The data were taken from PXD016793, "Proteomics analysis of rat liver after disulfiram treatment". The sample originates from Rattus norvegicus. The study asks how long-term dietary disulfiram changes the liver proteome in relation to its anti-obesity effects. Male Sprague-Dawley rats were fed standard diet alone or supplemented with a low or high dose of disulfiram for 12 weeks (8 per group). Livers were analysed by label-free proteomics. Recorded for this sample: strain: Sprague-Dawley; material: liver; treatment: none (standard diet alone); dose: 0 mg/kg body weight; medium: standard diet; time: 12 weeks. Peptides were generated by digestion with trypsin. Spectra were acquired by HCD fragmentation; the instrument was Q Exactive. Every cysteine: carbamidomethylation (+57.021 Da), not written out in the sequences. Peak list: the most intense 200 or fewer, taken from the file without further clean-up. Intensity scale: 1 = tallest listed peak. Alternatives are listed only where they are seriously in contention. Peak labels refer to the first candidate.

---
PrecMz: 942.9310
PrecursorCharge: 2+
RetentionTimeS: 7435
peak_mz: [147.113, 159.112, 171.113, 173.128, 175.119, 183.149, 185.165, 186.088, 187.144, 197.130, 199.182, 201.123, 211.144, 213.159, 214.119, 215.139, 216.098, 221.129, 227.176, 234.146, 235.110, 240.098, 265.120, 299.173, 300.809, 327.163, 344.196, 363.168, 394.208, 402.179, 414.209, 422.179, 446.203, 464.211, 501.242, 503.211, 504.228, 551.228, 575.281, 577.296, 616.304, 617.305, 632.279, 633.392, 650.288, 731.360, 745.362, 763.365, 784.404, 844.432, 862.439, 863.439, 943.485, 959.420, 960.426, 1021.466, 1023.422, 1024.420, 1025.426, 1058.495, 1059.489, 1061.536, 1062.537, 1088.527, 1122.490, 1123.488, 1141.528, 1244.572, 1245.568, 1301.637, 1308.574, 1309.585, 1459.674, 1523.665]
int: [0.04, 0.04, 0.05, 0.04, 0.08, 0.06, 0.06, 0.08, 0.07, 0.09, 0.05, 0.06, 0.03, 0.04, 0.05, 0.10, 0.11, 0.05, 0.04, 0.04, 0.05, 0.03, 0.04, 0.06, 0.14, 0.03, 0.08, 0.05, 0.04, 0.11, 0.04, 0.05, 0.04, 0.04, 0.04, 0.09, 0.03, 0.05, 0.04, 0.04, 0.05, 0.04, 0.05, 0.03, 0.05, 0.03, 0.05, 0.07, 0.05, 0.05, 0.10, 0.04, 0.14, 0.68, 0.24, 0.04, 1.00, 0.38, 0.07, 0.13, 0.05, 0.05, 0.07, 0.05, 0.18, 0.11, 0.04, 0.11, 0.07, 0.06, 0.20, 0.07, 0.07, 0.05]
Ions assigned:
ion	m/z
y(1)	175.12
y(3)	422.18
y(4)	551.23
y(8)	1023.42
y(9)	1122.49
y(10)	1308.57
y(12)	1523.67
b(2)	215.14
b(5)	577.30
b(6)	763.37
b(7)	862.44
y(8)-CH4SO	959.42
y(8)-H2O^2+	503.21
y(9)-CH4SO	1058.50
y(10)-CH4SO	1244.57
b(2)-H2O	197.13
b(3)-H2O	344.20
b(6)-H2O	745.36
b(7)-H2O	844.43
a(2)	187.14
internal-PL-CO	183.15
internal-PL	211.14
internal-SQ	216.10
internal-FSQ	363.17
internal-SQW	402.18
internal-TFSQ	464.21
internal-SQWV	501.24
b(7) isotope	863.44
y(8)-CH4SO isotope	960.43
y(8) isotope	1024.42
y(8) 2nd isotope	1025.43
y(9)-CH4SO isotope	1059.49
y(9) isotope	1123.49
y(10)-CH4SO isotope	1245.57
y(10) isotope	1309.59
Potential peptides:
1) ITFSQWVPLM[Oxidation]DESCR (prob. 99%)
Chemical formula: C82H125N21O26S2; Precursor mass error: -3.8 ppm; Bonds covered: 8 of 14; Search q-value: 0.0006; Source protein: Bifunctional epoxide hydrolase 2 (Ephx2, P80299); Location: 58-72; Species: Rattus norvegicus; Order not shown by the fragments: I1-T2, S4-Q5, P8-D11, S13-C14